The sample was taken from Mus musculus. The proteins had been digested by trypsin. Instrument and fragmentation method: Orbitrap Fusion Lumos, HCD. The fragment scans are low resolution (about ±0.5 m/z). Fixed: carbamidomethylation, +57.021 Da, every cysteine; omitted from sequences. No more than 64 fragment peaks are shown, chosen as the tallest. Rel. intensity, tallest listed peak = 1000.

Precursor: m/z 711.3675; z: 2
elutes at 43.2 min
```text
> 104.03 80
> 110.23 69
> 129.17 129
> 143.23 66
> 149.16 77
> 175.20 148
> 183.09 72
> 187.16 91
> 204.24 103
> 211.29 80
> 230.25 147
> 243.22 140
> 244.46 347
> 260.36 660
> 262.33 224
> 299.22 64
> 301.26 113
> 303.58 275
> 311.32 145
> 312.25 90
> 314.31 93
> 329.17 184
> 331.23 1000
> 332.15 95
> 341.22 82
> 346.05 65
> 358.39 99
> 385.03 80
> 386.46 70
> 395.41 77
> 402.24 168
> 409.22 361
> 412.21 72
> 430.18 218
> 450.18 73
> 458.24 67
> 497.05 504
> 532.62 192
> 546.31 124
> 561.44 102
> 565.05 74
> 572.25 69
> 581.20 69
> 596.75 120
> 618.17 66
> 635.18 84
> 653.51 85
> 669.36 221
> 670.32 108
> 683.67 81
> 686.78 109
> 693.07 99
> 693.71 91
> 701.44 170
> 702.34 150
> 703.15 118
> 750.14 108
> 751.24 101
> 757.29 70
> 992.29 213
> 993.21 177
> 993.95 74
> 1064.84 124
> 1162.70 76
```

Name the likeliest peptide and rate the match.
MQAVPLLHGEGNR, high, 99%

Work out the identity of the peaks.
110.23  immonium H
175.20  y(1)
243.22  b(2)-NH3
260.36  b(2)
314.31  b(3)-NH3
329.17  y(3)-NH3
331.23  b(3)
346.05  y(3)
402.24  a(4)
412.21  b(4)-H2O
430.18  b(4)
458.24  y(4)-NH3
497.05  y(9)^2
546.31  y(10)^2
669.36  y(6)
670.32  y(6) iso1
1162.70  y(11)

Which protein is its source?
Aryl-hydrocarbon-interacting protein-like 1 (Aipl1, Q924K1), residues 175 to 187.

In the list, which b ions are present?
b2, b3 and b4.